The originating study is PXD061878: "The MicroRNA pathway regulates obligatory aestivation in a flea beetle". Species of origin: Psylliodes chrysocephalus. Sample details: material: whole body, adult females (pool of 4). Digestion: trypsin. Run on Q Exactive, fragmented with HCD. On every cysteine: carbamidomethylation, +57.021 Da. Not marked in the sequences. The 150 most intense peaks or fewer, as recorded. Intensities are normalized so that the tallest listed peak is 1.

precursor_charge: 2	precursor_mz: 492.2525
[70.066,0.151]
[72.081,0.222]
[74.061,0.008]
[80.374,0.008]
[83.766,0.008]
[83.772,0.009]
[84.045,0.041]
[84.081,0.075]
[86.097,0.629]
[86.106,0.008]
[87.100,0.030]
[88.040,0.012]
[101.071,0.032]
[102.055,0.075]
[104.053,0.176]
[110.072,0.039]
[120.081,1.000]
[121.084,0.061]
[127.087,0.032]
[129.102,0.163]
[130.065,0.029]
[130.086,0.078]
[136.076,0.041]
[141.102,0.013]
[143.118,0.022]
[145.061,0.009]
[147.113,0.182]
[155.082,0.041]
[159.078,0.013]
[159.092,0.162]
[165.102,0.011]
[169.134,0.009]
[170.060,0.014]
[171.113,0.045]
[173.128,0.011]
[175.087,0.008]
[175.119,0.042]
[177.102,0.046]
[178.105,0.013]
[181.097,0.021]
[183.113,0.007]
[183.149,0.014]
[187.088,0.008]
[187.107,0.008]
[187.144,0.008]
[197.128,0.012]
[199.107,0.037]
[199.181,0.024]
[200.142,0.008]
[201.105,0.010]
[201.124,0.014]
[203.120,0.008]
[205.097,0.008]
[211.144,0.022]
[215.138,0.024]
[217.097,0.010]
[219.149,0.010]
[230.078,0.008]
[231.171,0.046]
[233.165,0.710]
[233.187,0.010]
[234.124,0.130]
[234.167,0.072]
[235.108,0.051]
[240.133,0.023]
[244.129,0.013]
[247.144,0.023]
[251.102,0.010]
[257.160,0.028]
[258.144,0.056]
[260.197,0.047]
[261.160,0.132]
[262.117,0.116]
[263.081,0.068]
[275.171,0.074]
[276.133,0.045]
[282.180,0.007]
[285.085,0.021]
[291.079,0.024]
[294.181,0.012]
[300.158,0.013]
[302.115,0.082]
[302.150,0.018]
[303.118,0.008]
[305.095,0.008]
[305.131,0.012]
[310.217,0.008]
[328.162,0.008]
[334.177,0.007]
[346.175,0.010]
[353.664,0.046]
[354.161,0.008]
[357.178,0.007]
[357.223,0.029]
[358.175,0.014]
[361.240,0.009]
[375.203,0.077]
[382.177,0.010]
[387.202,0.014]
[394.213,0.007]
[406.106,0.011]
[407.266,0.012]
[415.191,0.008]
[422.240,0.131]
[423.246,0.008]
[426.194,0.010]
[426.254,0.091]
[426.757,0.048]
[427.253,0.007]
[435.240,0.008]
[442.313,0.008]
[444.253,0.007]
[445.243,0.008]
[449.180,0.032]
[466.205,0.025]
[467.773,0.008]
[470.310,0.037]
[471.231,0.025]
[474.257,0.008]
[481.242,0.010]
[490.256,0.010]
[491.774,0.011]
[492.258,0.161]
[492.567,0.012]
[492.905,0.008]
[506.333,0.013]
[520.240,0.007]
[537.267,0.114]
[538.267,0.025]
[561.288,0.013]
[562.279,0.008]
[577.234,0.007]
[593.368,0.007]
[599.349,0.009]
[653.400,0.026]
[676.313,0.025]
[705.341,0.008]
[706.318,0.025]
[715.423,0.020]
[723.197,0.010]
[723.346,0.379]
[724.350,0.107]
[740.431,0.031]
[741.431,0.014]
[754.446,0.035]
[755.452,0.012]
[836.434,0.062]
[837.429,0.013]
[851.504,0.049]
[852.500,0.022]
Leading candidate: FLWDFQK - 99%
Formula: C50H66N10O11; Calculated monoisotopic mass: 982.4913 Da; Intensity explained: 60%; Precursor neutral mass: 982.490 Da
Fragment assignments: 84.045 Q-17 immonium, 84.081 K-17 immonium, 86.097 L/I immonium, 87.100 L/I immonium iso1, 88.040 D immonium, 101.071 Q immonium, 120.081 F immonium, 121.084 F immonium iso1, 129.102 y(1)-18, 130.086 y(1)-17, 147.113 y(1), 159.092 W immonium, 233.165 a(2), 234.167 a(2) iso1, 257.160 y(2)-18, 258.144 y(2)-17, 261.160 b(2), 275.171 y(2), 276.133 int FQ, 302.115 int WD, 303.118 int WD iso1, 353.664 y(5)-17^2+, 354.161 y(5)-17^2+ iso1, 422.240 y(3), 423.246 y(3) iso1, 449.180 int WDF, 520.240 y(4)-17, 537.267 y(4), 538.267 y(4) iso1, 705.341 y(5)-18, 706.318 y(5)-17, 723.346 y(5), 724.350 y(5) iso1, 836.434 y(6)